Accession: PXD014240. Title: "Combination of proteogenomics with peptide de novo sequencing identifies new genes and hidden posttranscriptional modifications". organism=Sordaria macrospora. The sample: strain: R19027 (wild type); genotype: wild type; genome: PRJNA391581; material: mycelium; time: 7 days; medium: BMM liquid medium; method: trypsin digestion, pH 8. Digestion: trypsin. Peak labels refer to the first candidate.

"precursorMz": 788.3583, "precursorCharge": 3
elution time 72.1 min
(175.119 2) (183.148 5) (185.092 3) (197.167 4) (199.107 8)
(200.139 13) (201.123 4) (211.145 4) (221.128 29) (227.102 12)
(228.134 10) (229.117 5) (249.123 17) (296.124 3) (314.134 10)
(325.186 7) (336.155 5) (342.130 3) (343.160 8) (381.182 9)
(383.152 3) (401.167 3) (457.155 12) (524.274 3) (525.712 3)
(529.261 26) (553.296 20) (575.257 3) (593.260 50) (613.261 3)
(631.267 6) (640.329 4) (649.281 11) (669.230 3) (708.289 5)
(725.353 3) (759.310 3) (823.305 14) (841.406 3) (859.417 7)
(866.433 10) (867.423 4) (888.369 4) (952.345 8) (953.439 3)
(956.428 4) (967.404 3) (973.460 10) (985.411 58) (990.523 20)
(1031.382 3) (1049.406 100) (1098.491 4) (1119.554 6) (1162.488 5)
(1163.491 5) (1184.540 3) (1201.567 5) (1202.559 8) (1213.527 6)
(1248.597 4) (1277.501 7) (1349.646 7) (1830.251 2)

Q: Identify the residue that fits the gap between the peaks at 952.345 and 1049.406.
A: Here the gap is 97.061, a match for proline (P) with its residue mass of 97.053.

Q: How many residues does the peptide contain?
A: 21 residues.

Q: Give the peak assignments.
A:
1049.406	y9
985.411	y9-CH4SO
593.260	y5
221.128	a2
529.261	y5-CH4SO
553.296	internal-PINID
249.123	b2
823.305	y7
200.139	internal-IN-CO
457.155	internal-PEDD
227.102	internal-PE
649.281	b6
314.134	internal-SPE
973.460	b9
228.134	internal-IN
381.182	y3
199.107	internal-PE-CO
952.345	y8
343.160	internal-NID
859.417	b8
325.186	internal-PIN
1277.501	y11
631.267	b6-H2O
336.155	b3
229.117	internal-ID
1201.567	b11
1163.491	y10 M+1
708.289	y6
183.148	internal-PI-CO
1162.488	y10
201.123	internal-ID-CO
211.145	internal-PI
956.428	b9-NH3
1098.491	y10-CH4SO
524.274	internal-PESPI
342.130	internal-PED
841.406	b8-H2O
296.124	internal-SPE-H2O
759.310	y7-CH4SO
1031.382	y9-H2O
185.092	internal-SP
401.167	internal-SPES
1184.540	b11-NH3
669.230	internal-PEDDPD

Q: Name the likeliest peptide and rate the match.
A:
  TFSPESPINIDLPEDDPDSM[Oxidation]K | 99%

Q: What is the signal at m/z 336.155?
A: What appears at m/z 336.155 is b3, namely the first 3 residues (TFS), charge 1+.

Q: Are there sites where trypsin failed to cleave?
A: Count: 0.